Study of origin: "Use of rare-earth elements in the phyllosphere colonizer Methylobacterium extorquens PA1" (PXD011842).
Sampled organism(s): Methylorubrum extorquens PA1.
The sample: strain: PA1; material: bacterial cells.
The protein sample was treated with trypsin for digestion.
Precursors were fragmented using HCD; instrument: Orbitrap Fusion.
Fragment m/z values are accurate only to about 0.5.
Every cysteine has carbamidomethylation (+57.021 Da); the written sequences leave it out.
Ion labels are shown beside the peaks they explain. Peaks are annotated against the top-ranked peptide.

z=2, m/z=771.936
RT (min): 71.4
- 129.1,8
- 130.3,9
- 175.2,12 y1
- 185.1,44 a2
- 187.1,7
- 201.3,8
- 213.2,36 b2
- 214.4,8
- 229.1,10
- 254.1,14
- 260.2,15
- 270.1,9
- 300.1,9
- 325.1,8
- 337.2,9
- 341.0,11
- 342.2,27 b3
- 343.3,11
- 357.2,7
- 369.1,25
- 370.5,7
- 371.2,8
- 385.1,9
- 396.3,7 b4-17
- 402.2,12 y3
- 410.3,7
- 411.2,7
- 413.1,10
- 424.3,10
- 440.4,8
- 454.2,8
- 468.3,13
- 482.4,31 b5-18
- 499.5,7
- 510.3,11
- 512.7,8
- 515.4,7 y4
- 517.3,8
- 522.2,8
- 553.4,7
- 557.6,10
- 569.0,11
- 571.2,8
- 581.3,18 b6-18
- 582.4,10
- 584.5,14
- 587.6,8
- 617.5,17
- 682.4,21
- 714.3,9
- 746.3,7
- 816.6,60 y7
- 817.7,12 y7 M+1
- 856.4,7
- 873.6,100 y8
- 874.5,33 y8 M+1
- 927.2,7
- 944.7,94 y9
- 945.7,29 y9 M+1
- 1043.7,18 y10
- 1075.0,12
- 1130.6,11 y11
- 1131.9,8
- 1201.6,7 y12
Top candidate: IVEASVAGPGFINLR, probability 0.99
Intensity explained: 55% | Protein: Arginine--tRNA ligase (argS, A9W7L3) | Organism: Methylorubrum extorquens | Stretches of unproven order: I1-V2, P9-F11, N13-L14